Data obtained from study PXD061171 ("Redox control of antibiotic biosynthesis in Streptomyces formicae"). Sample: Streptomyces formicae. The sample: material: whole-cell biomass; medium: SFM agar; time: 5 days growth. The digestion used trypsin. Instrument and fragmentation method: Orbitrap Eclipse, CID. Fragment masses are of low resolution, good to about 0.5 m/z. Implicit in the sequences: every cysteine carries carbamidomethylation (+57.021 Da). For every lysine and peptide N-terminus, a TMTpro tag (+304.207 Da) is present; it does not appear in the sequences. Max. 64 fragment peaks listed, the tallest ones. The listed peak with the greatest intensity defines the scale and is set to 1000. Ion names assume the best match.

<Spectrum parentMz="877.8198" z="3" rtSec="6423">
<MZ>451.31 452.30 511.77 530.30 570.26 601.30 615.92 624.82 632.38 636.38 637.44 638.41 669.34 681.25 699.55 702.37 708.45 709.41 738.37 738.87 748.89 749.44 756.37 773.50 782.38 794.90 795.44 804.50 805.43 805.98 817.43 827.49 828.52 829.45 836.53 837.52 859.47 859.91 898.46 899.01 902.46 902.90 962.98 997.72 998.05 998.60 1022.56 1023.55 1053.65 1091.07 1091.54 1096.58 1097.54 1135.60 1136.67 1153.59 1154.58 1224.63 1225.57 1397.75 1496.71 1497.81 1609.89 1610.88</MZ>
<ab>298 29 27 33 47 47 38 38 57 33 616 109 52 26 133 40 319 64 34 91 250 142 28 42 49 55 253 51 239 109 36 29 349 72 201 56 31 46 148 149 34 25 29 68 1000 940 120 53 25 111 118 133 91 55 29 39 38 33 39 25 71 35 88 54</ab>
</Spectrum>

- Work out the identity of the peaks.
  451.31: y1 | 637.44: y2 | 708.45: y3 | 836.53: y4 | 1022.56: y5 | 511.77: y5 2+ | 902.46: y12 2+ | 632.38: b3 | 828.52: b5 | 1153.59: b8 | 1397.75: b10 | 699.55: b10 2+ | 1496.71: b11 | 748.89: b11 2+ | 1609.89: b12 | 805.43: b12 2+ | 898.46: b13 2+ | 998.05: b15 2+ | 1091.54: b16 2+ | 452.30: y1 M+1 | 638.41: y2 M+1 | 709.41: y3 M+1 | 829.45: b5 M+1 | 837.52: y4 M+1 | 1497.81: b11 M+1 | 1610.88: b12 M+1

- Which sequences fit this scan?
  VNNPVPDLDEVLWQAWK (secure)

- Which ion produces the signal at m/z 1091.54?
  m/z 1091.54 represents b16 2+, namely the first 16 residues (VNNPVPDLDEVLWQAW), charge 2+.